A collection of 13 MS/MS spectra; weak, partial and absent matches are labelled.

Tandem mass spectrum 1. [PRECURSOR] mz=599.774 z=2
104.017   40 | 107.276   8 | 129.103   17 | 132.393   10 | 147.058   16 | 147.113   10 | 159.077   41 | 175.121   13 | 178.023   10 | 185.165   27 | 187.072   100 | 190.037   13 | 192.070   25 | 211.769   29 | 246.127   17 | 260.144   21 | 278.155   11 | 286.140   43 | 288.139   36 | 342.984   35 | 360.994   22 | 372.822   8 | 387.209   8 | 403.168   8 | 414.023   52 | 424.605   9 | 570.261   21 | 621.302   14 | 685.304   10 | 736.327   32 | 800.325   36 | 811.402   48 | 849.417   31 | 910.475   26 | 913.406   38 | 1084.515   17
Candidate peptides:
#1 DAVIDFM(ox)SER: confident
Interpreted peaks:
y1: 175.12
y5: 685.30
y6: 800.33
y7: 913.41
b2: 187.07
b3: 286.14
y5-CH4SO: 621.30
y6-CH4SO: 736.33
y7-CH4SO: 849.42
a2: 159.08

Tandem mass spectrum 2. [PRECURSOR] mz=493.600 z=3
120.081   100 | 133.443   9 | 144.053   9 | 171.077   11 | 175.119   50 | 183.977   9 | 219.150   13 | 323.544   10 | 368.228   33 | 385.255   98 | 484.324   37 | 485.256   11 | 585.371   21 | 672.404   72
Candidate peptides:
#1 QMLGMFVSTVPLR: probable
Interpreted peaks:
y1: 175.12
y3: 385.26
y4: 484.32
y5: 585.37
y6: 672.40
y3-NH3: 368.23
imm(F): 120.08

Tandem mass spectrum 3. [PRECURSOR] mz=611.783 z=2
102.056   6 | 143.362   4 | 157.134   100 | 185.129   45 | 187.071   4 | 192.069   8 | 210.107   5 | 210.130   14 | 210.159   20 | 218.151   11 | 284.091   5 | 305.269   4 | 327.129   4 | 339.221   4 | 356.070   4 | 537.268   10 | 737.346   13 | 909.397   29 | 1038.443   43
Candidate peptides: none found

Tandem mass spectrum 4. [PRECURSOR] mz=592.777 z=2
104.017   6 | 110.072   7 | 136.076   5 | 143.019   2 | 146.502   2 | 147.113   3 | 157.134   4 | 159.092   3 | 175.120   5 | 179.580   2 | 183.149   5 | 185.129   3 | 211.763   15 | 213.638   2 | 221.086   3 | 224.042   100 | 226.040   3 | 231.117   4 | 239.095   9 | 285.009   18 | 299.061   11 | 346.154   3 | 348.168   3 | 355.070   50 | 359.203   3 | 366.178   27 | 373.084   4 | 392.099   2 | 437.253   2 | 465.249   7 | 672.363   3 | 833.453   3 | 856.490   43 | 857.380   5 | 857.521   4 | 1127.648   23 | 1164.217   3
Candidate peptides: none found

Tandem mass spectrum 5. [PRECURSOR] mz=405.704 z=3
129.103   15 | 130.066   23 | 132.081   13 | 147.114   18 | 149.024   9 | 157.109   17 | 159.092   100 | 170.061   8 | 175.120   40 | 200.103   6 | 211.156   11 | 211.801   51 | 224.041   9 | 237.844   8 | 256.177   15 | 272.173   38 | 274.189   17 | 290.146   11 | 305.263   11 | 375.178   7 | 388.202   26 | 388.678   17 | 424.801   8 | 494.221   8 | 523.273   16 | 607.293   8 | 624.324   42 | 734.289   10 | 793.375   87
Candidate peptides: none found

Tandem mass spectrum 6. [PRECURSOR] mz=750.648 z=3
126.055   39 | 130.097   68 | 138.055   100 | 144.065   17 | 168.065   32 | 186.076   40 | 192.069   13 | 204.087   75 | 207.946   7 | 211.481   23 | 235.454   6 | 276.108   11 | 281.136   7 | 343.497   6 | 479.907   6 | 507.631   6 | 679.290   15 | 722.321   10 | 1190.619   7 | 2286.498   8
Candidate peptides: no peptide assigned

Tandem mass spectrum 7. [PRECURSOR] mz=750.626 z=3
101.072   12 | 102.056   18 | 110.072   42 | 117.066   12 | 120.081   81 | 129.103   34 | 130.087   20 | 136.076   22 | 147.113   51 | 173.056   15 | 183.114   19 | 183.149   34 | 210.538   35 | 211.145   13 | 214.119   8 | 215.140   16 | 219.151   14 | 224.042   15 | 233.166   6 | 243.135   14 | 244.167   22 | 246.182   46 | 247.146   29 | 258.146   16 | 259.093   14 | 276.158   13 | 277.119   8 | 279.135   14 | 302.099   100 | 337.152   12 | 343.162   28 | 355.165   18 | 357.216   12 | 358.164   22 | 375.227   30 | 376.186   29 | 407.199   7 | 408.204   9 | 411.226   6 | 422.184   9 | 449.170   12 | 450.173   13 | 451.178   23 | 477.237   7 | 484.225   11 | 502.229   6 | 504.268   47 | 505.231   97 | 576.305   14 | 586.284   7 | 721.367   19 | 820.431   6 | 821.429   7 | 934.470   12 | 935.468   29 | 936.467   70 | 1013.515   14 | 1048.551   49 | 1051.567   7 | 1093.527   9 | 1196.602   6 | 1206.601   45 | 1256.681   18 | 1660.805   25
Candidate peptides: no confident match

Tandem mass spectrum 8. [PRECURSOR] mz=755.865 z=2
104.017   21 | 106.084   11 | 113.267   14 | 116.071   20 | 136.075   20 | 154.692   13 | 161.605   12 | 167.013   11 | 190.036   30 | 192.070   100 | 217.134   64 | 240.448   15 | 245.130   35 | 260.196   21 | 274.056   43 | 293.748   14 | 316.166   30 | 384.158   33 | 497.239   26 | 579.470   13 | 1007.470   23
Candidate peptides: unknown

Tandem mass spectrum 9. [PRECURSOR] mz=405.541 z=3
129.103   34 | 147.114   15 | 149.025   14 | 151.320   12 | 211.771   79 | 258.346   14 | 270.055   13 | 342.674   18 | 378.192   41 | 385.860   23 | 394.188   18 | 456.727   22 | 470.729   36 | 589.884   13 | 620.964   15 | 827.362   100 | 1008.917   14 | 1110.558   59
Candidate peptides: none found

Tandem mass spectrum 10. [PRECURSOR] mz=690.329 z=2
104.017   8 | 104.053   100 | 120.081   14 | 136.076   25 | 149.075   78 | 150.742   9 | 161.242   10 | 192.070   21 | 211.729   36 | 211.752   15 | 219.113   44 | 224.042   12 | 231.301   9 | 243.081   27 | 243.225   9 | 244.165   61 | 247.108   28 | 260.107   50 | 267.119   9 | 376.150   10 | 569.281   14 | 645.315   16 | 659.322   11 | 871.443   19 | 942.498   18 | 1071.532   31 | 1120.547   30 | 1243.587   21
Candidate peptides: none found

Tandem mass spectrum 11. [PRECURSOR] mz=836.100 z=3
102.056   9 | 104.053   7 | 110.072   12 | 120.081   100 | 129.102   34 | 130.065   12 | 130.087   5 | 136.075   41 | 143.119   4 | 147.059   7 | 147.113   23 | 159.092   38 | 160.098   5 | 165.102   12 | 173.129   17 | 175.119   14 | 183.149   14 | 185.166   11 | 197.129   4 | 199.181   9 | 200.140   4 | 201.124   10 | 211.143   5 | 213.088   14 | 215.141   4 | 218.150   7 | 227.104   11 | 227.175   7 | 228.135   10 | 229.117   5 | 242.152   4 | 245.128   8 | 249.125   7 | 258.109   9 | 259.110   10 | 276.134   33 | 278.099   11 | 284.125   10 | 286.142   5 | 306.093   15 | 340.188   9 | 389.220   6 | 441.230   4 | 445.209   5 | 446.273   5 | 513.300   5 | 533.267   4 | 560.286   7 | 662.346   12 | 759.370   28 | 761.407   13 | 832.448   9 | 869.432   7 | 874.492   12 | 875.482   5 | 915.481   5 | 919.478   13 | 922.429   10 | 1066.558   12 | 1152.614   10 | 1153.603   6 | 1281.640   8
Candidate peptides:
#1 KGDIVIGNLSWQEFSAVSESALR: probable
Interpreted peaks:
y1: 175.12
y4: 446.27
y6: 662.35
y7: 761.41
y8: 832.45
y9: 919.48
y10: 1066.56
b5: 513.30
b3-NH3: 284.13
imm(E): 102.06
imm(F): 120.08
imm(W): 159.09

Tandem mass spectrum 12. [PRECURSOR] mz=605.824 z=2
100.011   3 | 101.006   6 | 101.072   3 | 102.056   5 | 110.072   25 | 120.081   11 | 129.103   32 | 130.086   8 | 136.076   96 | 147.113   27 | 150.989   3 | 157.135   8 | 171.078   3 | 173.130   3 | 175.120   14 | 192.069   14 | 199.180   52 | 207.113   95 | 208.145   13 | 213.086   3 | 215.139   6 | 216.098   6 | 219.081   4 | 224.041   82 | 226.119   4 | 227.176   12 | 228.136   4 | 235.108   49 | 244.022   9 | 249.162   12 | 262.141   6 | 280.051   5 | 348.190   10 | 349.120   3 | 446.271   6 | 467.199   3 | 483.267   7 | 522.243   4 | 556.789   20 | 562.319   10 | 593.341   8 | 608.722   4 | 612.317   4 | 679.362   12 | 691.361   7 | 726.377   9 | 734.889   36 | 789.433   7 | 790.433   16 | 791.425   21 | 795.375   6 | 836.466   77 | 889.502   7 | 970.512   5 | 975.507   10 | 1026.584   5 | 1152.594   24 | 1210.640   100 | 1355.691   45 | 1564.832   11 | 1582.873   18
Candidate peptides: no peptide assigned

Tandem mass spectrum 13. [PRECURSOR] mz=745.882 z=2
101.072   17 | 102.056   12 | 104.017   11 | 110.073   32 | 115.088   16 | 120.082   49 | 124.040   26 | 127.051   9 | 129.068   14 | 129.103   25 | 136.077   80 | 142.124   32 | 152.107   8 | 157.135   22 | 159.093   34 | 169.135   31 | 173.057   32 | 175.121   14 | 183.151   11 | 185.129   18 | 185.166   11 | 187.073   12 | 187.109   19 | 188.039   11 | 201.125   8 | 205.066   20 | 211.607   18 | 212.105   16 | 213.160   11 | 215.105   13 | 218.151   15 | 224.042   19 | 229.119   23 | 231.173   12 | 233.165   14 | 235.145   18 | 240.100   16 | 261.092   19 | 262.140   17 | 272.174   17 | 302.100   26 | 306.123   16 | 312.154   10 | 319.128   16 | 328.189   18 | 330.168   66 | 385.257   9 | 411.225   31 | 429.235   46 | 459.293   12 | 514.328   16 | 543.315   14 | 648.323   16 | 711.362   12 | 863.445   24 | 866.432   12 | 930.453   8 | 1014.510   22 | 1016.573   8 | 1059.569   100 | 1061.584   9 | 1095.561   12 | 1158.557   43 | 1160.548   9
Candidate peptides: no confident match

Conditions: Material from Bacillus subtilis subsp. subtilis str. 168 was analysed. The study maps protein–protein interactions in Bacillus subtilis by combining in-cell crosslinking MS, co-fractionation MS and AlphaFold-Multimer structure prediction. In this co-fractionation dataset, lysates of cells crosslinked in vivo with DSSO and of untreated cells (three replicates each) were separated by size exclusion chromatography and fractions analysed by label-free LC-MS/MS to compare co-elution profiles. Protease: trypsin. Spectra from Q Exactive.